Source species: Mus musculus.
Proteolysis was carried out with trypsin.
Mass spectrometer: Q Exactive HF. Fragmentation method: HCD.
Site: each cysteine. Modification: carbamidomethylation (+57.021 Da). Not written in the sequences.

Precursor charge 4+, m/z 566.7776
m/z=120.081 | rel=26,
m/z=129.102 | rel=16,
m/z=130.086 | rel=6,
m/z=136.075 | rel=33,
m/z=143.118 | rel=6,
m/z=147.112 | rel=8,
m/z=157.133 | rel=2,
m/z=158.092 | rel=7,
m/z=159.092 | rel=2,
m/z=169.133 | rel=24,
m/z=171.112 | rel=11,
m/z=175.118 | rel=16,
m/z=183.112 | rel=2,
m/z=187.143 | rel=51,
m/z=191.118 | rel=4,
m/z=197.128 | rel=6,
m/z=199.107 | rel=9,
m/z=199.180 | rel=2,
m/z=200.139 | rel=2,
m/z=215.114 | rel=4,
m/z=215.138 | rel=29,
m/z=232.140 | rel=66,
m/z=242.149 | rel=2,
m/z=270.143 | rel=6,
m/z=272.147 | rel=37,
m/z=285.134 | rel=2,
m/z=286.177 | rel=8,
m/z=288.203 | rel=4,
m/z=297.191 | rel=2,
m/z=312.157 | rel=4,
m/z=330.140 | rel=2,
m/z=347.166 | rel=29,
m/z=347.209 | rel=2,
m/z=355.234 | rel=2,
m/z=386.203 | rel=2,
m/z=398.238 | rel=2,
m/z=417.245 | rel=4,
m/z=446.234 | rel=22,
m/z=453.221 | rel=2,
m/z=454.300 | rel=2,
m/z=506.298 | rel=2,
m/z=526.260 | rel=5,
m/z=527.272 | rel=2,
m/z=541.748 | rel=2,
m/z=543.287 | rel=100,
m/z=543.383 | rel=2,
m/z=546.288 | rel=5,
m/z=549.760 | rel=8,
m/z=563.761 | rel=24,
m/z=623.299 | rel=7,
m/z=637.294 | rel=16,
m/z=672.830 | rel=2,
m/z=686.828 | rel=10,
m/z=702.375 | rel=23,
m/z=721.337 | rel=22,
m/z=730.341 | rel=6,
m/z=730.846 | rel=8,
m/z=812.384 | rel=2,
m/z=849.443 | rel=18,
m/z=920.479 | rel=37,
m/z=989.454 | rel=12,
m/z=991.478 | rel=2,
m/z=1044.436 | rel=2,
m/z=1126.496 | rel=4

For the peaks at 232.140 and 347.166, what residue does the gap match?
gap=115.026; residue=asparagine (N) with deamidation; residue mass=115.027

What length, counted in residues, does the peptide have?
A total of 20 residues.

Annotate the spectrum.
  120.081 F immonium
  136.075 Y immonium
  158.092 y1-NH3
  169.133 VP-CO internal
  171.112 a2
  175.118 y1
  197.128 VP internal
  199.107 b2
  200.139 AK internal
  215.114 y2-NH3
  232.140 y2
  242.149 a3
  270.143 b3
  272.147 y5^2+
  285.134 FH internal
  297.191 PAK internal
  312.157 PVN(deam) internal
  330.140 y3-NH3
  347.166 y3
  398.238 b4
  446.234 y4
  526.260 y5-NH3
  543.287 y5
  563.761 b10^2+
  637.294 b11^2+
  686.828 b12^2+
  721.337 b13-H2O^2+
  730.341 b13^2+
  730.846 b13^2+ M+1
  989.454 b9

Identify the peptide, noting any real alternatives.
TPAKEEDAFHFVSYVPVN(deam)GR 0.99

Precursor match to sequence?
The theoretical m/z is 566.7800, which gives an error of -4.3 ppm.

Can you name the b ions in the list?
b2, b3, b4, b9, b10, b11, b12 and b13.

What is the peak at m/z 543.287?
The peak at m/z 543.287 is the ion y5, which here means the last 5 residues (PVNGR), charge 1+.

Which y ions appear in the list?
y1, y2, y3, y4 and y5.